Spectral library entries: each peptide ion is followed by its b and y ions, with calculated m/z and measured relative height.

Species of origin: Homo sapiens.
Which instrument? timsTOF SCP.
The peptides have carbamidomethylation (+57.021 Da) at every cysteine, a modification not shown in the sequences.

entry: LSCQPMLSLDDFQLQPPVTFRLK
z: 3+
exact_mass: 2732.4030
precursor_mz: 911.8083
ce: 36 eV
peaks:
  479.298: 88  # y8^2
  489.213: 92  # b4
  543.327: 90  # y9^2
  586.265: 81  # b5
  717.306: 77  # b6
  830.390: 100  # b7
  860.535: 39  # y7
  952.517: 99  # y16^2
  957.588: 18  # y8
  1123.106: 54  # y19^2

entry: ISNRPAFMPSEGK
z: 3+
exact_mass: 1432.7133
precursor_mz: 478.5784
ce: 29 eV
peaks:
  204.134: 26  # y2
  315.166: 39  # b3
  320.182: 42  # b6^2
  333.177: 21  # y3
  393.716: 28  # b7^2
  420.209: 18  # y4
  471.267: 45  # b4
  517.262: 100  # y5
  551.279: 14  # b10^2
  568.320: 19  # b5
  617.306: 49  # y11^2
  639.357: 57  # b6
  648.302: 25  # y6
  660.822: 74  # y12^2
  786.426: 7  # b7
  866.408: 20  # y8
  917.466: 37  # b8
  963.460: 17  # y9

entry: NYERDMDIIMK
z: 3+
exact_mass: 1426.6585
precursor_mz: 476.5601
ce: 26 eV
peaks:
  196.122: 57  # y3^2
  278.153: 55  # y2
  391.237: 55  # y3
  433.212: 70  # y7^2
  462.679: 5  # b7^2
  504.321: 41  # y4
  511.262: 51  # y8^2
  575.783: 100  # y9^2
  619.348: 56  # y5
  641.284: 46  # b10^2
  657.315: 36  # y10^2
  924.352: 27  # b7

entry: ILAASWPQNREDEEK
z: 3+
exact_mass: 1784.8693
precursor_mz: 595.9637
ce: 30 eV
peaks:
  227.175: 37  # b2
  276.155: 44  # y2
  298.213: 65  # b3
  369.250: 37  # b4
  405.198: 36  # y3
  520.225: 14  # y4
  572.765: 45  # y9^2
  633.833: 53  # b11^2
  642.361: 54  # b6
  665.805: 9  # y10^2
  709.321: 65  # y11^2
  744.839: 48  # y12^2
  780.358: 100  # y13^2
  836.900: 41  # y14^2
  1144.523: 31  # y9

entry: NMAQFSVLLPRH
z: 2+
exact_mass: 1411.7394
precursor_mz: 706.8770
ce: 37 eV
peaks:
  246.091: 24  # b2
  317.128: 34  # b3
  409.231: 38  # y3
  445.186: 100  # b4
  522.315: 42  # y4
  592.255: 28  # b5
  635.399: 47  # y5
  679.287: 35  # b6
  821.499: 28  # y7
  891.439: 42  # b8
  968.568: 38  # y8
  1096.626: 23  # y9
  1167.663: 18  # y10